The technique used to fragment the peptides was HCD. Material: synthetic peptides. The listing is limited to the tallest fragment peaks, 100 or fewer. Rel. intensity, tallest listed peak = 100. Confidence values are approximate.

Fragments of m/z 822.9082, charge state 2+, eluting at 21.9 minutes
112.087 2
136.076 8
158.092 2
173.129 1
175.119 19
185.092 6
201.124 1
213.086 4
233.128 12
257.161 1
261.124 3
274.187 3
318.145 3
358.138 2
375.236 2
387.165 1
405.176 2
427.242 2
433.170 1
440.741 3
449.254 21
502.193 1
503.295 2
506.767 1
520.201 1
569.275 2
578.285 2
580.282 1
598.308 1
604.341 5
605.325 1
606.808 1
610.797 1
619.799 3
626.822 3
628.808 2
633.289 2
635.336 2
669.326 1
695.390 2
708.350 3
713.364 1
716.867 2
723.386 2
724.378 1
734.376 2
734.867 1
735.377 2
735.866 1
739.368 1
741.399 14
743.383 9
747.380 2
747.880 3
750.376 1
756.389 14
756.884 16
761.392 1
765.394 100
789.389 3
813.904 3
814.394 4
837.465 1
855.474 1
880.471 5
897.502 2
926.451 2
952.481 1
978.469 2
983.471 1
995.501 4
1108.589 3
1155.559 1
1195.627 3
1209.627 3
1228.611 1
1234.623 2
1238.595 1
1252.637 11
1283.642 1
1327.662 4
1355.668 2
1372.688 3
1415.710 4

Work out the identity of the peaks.
175.119 = y1, 274.187 = y2, 375.236 = y3, 503.295 = y4, 604.341 = y5, 741.399 = y6, 897.502 = y7, 449.254 = y7++, 506.767 = y8++, 635.336 = y11++, 716.867 = y12++, 765.394 = y13++, 213.086 = b2, 433.170 = b4, 520.201 = b5, 633.289 = b6, 158.092 = y1-NH3, 257.161 = y2-NH3, 723.386 = y6-H2O, 724.378 = y6-NH3, 880.471 = y7-NH3, 440.741 = y7-NH3++, 995.501 = y8-NH3, 1108.589 = y9-NH3, 1195.627 = y10-NH3, 598.308 = y10-NH3++, 1252.637 = y11-NH3, 626.822 = y11-NH3++, 1415.710 = y12-NH3, 708.350 = y12-NH3++, 756.389 = y13-H2O++, 756.884 = y13-NH3++, 358.138 = b3-H2O, 502.193 = b5-H2O, 185.092 = a2, 405.176 = a4, 813.904 = precursor-H2O++, 814.394 = precursor-NH3++, 173.129 = int. SL-CO, 201.124 = int. SL, 233.128 = int. PY-CO, 261.124 = int. PY, 318.145 = int. PYG, 112.087 = R-NH3 immonium, 136.076 = Y immonium

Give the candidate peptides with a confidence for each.
DPYGSLDRHTQTVR (secure, 99%)

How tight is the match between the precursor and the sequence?
By calculation the m/z is 822.9081, which means an error of +0.2 ppm.

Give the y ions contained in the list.
y1, y2, y3, y4, y5, y6, y7, y8, y11, y12 and y13.

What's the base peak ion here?
Ion: y13++. m/z: 765.394. Corresponds to the last 13 residues (PYGSLDRHTQTVR), charge 2+.

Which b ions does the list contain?
b2, b4, b5 and b6.